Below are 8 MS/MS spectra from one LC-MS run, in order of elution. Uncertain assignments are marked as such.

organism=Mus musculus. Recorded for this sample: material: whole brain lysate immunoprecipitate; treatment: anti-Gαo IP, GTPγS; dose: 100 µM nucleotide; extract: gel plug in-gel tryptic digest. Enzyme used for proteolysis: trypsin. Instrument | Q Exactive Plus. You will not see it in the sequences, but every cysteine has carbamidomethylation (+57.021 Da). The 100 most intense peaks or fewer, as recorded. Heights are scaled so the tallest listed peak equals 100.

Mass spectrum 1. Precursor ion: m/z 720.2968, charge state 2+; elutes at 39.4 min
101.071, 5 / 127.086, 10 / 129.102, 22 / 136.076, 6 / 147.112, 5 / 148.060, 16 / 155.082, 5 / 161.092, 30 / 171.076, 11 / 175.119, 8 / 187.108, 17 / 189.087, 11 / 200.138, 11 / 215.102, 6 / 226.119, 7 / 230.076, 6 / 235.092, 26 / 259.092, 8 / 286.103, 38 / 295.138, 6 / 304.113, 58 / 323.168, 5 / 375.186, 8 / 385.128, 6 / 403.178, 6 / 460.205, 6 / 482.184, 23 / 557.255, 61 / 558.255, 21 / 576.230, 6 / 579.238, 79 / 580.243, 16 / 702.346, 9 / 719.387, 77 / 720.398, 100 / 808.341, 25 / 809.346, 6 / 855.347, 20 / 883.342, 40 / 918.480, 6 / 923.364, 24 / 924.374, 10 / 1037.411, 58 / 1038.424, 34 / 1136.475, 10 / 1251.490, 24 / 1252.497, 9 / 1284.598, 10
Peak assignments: immonium Q at 101.071, y1 at 148.060, a2 at 161.092, b2-H2O at 171.076, internal-DV-CO at 187.108, b2 at 189.087, internal-DV at 215.102, internal-QP at 226.119, y2 at 235.092, b3-H2O at 286.103, b3 at 304.113, internal-QPP at 323.168, a4 at 375.186, b4 at 403.178, y4 at 460.205, y5 at 557.255, y5 isotope at 558.255, a8 at 855.347, b8 at 883.342, y8 at 923.364, y8 isotope at 924.374, y9 at 1037.411, y10 at 1136.475, y11 at 1251.490, y11 isotope at 1252.497
Suggested sequence: TSDVNDTQPPQSE, carrying a sodium ion in place of a proton (+21.982 Da) at an undetermined site
ID confidence: 90%

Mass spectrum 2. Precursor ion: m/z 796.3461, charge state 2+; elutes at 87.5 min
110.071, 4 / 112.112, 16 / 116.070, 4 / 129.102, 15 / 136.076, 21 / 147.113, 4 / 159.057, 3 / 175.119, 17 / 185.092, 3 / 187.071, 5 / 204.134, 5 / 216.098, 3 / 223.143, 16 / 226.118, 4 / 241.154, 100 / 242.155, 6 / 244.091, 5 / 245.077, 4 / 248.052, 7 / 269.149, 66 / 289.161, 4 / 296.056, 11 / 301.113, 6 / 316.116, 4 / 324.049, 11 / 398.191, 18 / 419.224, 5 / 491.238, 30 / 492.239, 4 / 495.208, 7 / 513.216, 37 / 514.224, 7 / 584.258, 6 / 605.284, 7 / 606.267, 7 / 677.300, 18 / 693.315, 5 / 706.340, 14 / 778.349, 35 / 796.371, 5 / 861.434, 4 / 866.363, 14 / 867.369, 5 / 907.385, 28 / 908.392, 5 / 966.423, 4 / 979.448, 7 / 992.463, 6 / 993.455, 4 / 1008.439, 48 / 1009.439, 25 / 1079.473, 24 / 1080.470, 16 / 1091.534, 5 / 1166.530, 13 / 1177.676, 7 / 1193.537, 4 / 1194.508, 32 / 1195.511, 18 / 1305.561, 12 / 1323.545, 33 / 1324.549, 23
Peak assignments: y1 at 175.119, internal-DA at 187.071, a2 at 241.154, a2 isotope at 242.155, internal-ED at 245.077, b2 at 269.149, y2 at 289.161, internal-EDA at 316.116, b3 at 398.191, y4 at 491.238, y4 isotope at 492.239, b4-H2O at 495.208, b4 at 513.216, b4 isotope at 514.224, b5 at 584.258, y5 at 606.267, y6 at 677.300, y7 at 778.349, y8 at 907.385, y8 isotope at 908.392, y9 at 1008.439, y9 isotope at 1009.439, y10 at 1079.473, y10 isotope at 1080.470, y11 at 1194.508, y11 isotope at 1195.511, y12 at 1323.545, y12 isotope at 1324.549
Suggested sequence: [Delta:H(2)C(2)]-ELEDATETADAMNR
ID confidence: 90%

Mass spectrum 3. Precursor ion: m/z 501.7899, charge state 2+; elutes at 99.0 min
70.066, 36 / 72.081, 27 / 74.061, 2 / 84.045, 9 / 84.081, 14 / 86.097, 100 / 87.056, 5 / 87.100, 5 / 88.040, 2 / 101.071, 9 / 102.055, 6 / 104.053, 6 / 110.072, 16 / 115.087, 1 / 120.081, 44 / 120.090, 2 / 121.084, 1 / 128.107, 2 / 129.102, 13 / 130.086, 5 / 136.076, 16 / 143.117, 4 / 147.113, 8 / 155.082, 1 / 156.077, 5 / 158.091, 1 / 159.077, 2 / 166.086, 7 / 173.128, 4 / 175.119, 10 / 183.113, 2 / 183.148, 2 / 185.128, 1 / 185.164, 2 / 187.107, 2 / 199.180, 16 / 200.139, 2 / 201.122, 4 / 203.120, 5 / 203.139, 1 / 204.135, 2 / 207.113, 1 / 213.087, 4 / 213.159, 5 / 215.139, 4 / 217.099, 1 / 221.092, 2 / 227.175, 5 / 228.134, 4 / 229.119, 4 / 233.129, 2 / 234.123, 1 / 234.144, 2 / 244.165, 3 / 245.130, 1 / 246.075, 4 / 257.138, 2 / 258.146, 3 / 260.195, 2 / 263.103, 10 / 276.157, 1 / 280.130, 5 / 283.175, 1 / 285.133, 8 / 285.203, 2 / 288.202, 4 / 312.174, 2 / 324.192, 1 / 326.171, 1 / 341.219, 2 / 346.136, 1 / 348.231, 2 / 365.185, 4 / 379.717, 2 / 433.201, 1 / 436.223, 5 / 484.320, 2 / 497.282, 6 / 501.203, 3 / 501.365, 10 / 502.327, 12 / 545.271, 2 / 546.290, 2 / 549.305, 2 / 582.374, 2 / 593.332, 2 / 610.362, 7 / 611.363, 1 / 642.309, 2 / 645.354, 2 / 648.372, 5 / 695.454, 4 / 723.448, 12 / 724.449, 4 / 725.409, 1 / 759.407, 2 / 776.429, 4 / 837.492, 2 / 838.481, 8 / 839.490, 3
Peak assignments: immonium P at 70.066, immonium K-NH3 at 84.081, immonium L/I at 86.097, immonium N at 87.056, immonium L/I isotope at 87.100, immonium D at 88.040, immonium F at 120.081, immonium F isotope at 121.084, y1 at 166.086, internal-LL-CO at 199.180, internal-LN-CO at 200.139, internal-DL-CO at 201.122, internal-PD at 213.087, internal-LL at 227.175, internal-LN at 228.134, internal-DL at 229.119, y2-NH3 at 263.103, y2 at 280.130, b2 at 285.203, internal-PDL at 326.171, internal-LLN at 341.219, b4 at 497.282, a5 at 582.374, b5 at 610.362, b5 isotope at 611.363, a6 at 695.454, b6 at 723.448, b6 isotope at 724.449, b7 at 837.492
Suggested sequence: KRPDLLNF
ID confidence: 45%

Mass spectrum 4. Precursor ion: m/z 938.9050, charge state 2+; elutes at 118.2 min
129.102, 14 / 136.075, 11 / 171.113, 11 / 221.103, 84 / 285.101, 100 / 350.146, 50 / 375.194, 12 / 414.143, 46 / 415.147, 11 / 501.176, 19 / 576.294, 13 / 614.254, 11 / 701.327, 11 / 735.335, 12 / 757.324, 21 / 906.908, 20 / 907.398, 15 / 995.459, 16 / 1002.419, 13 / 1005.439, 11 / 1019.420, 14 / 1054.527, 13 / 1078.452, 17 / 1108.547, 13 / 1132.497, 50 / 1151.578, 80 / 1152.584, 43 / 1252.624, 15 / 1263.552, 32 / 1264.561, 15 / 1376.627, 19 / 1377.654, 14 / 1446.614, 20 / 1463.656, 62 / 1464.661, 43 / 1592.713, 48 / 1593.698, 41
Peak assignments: y1-H2O at 129.102, b2-CH4SO at 221.103, b2 at 285.101, b3-CH4SO at 350.146, y3 at 375.194, b3 at 414.143, b3 isotope at 415.147, b4 at 501.176, b5 at 614.254, y6 at 735.335, precursor-CH4SO++ at 906.908, b8 at 1005.439, y8 at 1019.420, y9 at 1132.497, y10 at 1263.552, y10 isotope at 1264.561, y11 at 1376.627, y12-NH3 at 1446.614, y12 at 1463.656, y12 isotope at 1464.661, y13 at 1592.713
Suggested sequence: M[Oxidation]HESLMLFDSICNNK, carrying a sodium ion in place of a proton (+21.982 Da) at an undetermined site
ID confidence: 90%

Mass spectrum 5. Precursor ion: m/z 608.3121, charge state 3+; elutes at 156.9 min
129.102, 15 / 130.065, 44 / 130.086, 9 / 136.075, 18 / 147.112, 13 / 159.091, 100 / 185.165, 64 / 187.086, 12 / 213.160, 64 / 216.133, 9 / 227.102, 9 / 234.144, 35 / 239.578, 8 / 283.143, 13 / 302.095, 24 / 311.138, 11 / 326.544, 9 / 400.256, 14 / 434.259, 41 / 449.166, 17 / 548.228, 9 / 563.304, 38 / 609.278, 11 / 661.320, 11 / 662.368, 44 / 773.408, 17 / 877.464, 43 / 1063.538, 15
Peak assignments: y1-H2O at 129.102, y1-NH3 at 130.086, y1 at 147.112, immonium W at 159.091, a2 at 185.165, b2 at 213.160, y2-H2O at 216.133, y2 at 234.144, internal-N[Deamidated]GE at 302.095, y4 at 434.259, internal-N[Deamidated]GEF at 449.166, y5 at 563.304, y11-H2O++ at 661.320, y6 at 662.368, y7-NH3 at 773.408, y8 at 877.464, y9 at 1063.538
Suggested sequence: VLVN[Deamidated]GEFWSQVESLSK
ID confidence: 90%

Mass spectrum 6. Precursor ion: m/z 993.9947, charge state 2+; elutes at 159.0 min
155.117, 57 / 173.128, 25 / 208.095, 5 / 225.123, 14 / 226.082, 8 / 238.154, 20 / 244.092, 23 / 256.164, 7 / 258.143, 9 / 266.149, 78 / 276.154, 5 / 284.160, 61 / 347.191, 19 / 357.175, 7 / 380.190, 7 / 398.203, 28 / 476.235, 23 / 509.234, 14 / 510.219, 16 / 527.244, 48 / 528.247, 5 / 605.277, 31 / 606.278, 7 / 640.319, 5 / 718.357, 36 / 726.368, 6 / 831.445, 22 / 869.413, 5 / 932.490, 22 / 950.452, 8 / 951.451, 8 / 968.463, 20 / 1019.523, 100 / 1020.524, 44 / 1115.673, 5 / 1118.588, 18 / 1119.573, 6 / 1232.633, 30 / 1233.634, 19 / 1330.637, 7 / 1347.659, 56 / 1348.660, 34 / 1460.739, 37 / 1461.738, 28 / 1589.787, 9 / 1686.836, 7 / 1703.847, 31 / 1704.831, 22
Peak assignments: -
Suggested sequence: unidentified

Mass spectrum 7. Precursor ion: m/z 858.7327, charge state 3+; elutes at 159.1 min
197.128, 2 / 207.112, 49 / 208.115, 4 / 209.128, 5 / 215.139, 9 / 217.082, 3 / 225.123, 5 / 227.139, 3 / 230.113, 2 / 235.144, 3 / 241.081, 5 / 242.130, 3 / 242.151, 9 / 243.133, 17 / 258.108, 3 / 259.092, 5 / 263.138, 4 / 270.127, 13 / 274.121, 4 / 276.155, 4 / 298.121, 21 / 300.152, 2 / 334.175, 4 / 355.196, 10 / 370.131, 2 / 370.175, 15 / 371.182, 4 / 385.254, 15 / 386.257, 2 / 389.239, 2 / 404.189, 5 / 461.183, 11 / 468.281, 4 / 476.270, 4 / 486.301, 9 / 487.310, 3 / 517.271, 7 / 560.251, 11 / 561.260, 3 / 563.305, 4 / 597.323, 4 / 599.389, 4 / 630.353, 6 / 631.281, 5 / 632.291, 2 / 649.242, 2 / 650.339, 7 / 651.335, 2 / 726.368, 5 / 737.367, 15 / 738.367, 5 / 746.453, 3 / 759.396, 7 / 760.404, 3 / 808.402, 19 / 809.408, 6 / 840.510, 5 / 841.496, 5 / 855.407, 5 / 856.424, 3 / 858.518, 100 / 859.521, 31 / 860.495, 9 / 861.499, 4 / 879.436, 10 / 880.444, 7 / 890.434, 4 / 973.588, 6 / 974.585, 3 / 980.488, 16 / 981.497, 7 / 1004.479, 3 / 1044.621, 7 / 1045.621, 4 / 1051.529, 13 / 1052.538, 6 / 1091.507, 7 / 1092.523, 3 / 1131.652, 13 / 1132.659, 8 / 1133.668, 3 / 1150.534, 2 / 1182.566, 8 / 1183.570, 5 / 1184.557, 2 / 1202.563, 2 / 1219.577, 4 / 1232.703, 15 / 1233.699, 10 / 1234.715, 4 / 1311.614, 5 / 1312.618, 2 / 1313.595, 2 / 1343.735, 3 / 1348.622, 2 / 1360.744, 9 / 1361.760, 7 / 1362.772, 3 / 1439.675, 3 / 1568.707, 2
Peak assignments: b2-H2O at 209.128, b2 at 227.139, b3 at 355.196, y3 at 404.189, b4 at 468.281, y4 at 517.271, b5 at 597.323, y5 at 630.353, b6 at 726.368, y6 at 759.396, y6 isotope at 760.404, b7 at 855.407, y7 at 890.434, y8 at 1004.479, y9 at 1091.507, y10 at 1219.577, y11 at 1348.622
Suggested sequence: [Acetyl]-IAQLEEELEEEQSNMELLNDR
ID confidence: 90%

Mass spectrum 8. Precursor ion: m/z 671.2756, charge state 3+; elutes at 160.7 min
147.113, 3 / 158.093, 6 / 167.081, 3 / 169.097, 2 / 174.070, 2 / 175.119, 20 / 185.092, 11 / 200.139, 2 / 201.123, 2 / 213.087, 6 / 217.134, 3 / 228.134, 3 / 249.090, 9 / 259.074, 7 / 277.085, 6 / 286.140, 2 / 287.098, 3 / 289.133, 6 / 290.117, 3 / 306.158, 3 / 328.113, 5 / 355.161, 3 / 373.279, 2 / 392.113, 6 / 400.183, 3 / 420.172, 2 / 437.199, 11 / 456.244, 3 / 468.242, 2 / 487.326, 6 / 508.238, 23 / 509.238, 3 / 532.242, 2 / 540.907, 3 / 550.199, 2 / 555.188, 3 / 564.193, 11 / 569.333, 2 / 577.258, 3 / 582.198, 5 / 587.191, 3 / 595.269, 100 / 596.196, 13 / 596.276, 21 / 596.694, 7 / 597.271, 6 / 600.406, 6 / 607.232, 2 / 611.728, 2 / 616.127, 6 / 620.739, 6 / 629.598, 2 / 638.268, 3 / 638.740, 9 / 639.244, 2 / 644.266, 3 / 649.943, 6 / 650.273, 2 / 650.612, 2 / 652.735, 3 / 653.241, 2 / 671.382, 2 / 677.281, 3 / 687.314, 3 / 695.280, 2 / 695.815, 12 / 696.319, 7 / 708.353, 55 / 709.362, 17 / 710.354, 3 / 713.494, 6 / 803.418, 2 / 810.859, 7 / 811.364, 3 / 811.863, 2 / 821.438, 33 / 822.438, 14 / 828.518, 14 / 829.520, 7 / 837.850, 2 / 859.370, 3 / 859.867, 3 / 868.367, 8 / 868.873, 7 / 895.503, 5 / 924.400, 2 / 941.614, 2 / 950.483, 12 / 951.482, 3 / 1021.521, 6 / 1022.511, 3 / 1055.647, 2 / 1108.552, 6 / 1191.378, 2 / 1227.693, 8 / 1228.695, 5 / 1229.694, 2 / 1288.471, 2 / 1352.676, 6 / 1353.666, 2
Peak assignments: y1-NH3 at 158.093, y1 at 175.119, internal-LS at 201.123, b2-CH4SO at 213.087, a2 at 249.090, b2-H2O at 259.074, b2 at 277.085, y2-NH3 at 289.133, internal-SAM at 290.117, y2 at 306.158, b3-CH4SO at 328.113, b3 at 392.113, y3-NH3 at 420.172, y3 at 437.199, y4 at 508.238, y4 isotope at 509.238, internal-PFSAE at 532.242, y14+++ at 540.907, y5-H2O at 577.258, y5 at 595.269, y5 isotope at 596.276, precursor-CH4SO+++ at 649.943, precursor-CH4SO+++ isotope at 650.273, precursor-CH4SO+++ 2nd isotope at 650.612, y6 at 708.353, y6 isotope at 709.362, y7-H2O at 803.418, y14++ at 810.859, y14++ isotope at 811.364, y14++ 2nd isotope at 811.863, y7 at 821.438, y7 isotope at 822.438, y15-H2O++ at 859.370, y15-H2O++ isotope at 859.867, y15++ at 868.367, y15++ isotope at 868.873, y8 at 950.483, y8 isotope at 951.482, y9 at 1021.521, y10 at 1108.552, b10 at 1191.378, y12 at 1352.676
Suggested sequence: M[Oxidation]EDTEPFSAELLSAMMR and a calcium ion in place of two protons (+37.947 Da), position not fixed by the fragments
ID confidence: 90%